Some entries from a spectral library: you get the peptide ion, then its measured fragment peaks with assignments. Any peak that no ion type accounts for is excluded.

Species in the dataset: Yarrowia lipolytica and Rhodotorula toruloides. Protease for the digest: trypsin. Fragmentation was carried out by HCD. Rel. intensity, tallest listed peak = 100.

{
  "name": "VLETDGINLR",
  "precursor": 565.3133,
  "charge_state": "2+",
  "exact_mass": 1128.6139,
  "peaks": [[175.12, 5, "y1"], [185.16, 62, "a2"], [213.16, 36, "b2"], [215.14, 4, "internal LE-CO"], [243.13, 7, "internal LE"], [288.20, 3, "y2"], [314.21, 2, "a3"], [342.20, 5, "b3"], [402.24, 13, "y3"], [506.77, 12, "y9-H2O++"], [515.33, 3, "y4"], [515.78, 2, "y9++"], [556.31, 8, "parent-H2O++"], [572.35, 24, "y5"], [687.38, 21, "y6"], [788.42, 57, "y7"], [899.45, 14, "y8-H2O"], [917.47, 100, "y8"], [1030.55, 11, "y9"]]
}
Certainty: secure

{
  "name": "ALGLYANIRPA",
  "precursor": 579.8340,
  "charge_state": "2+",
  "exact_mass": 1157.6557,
  "peaks": [[136.08, 8, "Y immonium"], [143.12, 6, "internal LG-CO"], [157.13, 36, "a2"], [171.11, 2, "internal LG"], [185.13, 18, "b2"], [187.11, 11, "y2"], [207.11, 1, "internal YA-CO"], [235.11, 2, "internal YA"], [242.15, 41, "b3"], [284.20, 2, "internal LGL"], [327.24, 20, "a4"], [334.18, 5, "internal GLY"], [343.21, 11, "y3"], [355.23, 9, "b4"], [402.72, 6, "y7++"], [405.21, 7, "internal GLYA"], [455.27, 2, "internal ANIR"], [456.29, 7, "y4"], [459.26, 1, "y8++"], [490.30, 5, "a5"], [518.30, 2, "b5"], [544.31, 2, "y10++"], [570.33, 21, "y5"], [570.83, 3, "parent-H2O++"], [641.37, 51, "y6"], [686.35, 1, "b7-NH3"], [787.41, 2, "y7-NH3"], [804.43, 100, "y7"], [917.52, 9, "y8"], [972.56, 8, "b9"], [974.54, 69, "y9"]]
}
Certainty: secure

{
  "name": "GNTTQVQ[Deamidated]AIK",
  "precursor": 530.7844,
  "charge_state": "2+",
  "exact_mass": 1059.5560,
  "peaks": [[129.10, 12, "y1-H2O"], [130.09, 18, "y1-NH3"], [147.11, 45, "y1"], [155.04, 19, "b2-NH3"], [172.07, 40, "b2"], [185.09, 9, "internal TT-H2O"], [203.10, 7, "internal TT"], [255.11, 7, "b3-H2O"], [256.09, 6, "b3-NH3"], [260.20, 15, "y2"], [273.12, 24, "b3"], [300.16, 6, "internal VQ[Deamidated]A"], [331.23, 28, "y3"], [356.16, 15, "b4-H2O"], [394.73, 12, "y7++"], [436.25, 47, "y8-H2O++"], [442.27, 7, "y4-H2O"], [445.25, 13, "y8++"], [460.28, 34, "y4"], [493.27, 12, "y9-H2O++"], [521.78, 73, "parent-H2O++"], [522.27, 15, "parent-NH3++"], [559.35, 54, "y5"], [670.38, 21, "y6-NH3"], [687.40, 84, "y6"], [770.44, 7, "y7-H2O"], [788.45, 100, "y7"], [871.48, 6, "y8-H2O"], [889.50, 68, "y8"], [896.44, 7, "b9-H2O"]]
}
Certainty: secure

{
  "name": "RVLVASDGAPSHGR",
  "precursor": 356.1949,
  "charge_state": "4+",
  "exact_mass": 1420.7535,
  "peaks": [[110.07, 10, "H immonium"], [131.08, 4, "internal AS-CO"], [159.08, 4, "internal AS"], [173.05, 8, "internal DG"], [175.07, 6, "internal SD-CO"], [175.12, 15, "y1"], [185.10, 3, "y3++"], [203.07, 12, "internal SD"], [228.18, 7, "a2"], [232.14, 8, "y2"], [256.18, 15, "b2"], [260.09, 23, "internal SDG"], [268.14, 5, "y5-H2O++"], [277.15, 53, "y5++"], [312.66, 4, "y6++"], [331.12, 3, "internal ASDG"], [341.17, 10, "y7++"], [341.27, 29, "a3"], [352.17, 4, "y3-NH3"], [369.20, 15, "y3"], [369.26, 64, "b3"], [398.69, 6, "y8++"], [440.33, 33, "a4"], [442.20, 3, "y9++"], [456.23, 25, "y4"], [468.33, 52, "b4"], [511.37, 9, "a5"], [536.26, 5, "y5-NH3"], [539.37, 17, "b5"], [553.28, 100, "y5"], [624.32, 5, "y6"], [681.34, 14, "y7"], [796.37, 5, "y8"]]
}
Certainty: secure